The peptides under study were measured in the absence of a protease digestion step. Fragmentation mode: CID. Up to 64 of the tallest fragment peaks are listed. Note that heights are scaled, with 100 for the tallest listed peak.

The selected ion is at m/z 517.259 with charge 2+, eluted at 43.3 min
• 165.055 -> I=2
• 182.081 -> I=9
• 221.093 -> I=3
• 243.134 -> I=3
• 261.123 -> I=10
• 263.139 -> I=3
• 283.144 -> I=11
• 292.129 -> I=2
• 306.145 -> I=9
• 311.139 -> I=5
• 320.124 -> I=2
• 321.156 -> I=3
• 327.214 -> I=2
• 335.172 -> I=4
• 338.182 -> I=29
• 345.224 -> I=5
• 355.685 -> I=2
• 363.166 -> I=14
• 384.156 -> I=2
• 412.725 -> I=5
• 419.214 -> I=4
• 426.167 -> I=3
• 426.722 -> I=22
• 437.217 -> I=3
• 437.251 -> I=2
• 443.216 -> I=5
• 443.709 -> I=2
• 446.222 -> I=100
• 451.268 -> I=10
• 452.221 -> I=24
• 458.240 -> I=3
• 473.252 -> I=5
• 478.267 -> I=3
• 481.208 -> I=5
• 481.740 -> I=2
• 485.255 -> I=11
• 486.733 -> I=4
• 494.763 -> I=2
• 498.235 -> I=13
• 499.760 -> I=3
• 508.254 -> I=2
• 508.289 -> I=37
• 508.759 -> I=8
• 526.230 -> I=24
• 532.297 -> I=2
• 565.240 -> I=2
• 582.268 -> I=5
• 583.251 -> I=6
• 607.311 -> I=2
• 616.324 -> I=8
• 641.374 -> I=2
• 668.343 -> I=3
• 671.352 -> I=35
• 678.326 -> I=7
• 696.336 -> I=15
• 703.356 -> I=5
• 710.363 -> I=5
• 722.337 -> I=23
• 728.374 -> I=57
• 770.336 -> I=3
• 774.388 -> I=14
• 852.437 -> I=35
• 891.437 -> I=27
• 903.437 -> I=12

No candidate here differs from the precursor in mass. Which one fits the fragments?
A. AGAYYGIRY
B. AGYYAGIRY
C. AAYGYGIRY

C, namely AAYGYGIRY. b and y ions matched to peaks: 12 for A, 11 for B and 16 for C.

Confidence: very strong, 99%
Peaks accounted for: 182.081 [y1], 221.093 [int. YG], 292.129 [int. AYG], 306.145 [b3], 321.156 [y2-NH3], 327.214 [int. GIR], 335.172 [a4], 338.182 [y2], 363.166 [b4], 384.156 [int. YGY], 426.722 [b8²⁺], 446.222 [y7²⁺], 451.268 [y3], 481.740 [y8²⁺], 498.235 [a5], 508.254 [prec-H2O²⁺], 508.289 [y4], 526.230 [b5], 565.240 [b6-H2O], 583.251 [b6], 668.343 [a7], 671.352 [y5], 678.326 [b7-H2O], 696.336 [b7], 728.374 [y6], 852.437 [b8], 891.437 [y7]
Likely interfering peptide: SRMQLSAEL/2 at m/z 517.77, with 419.214 [y4], 532.297 [y5], 616.324 [b5], 703.356 [b6], 774.388 [b7], 903.437 [b8]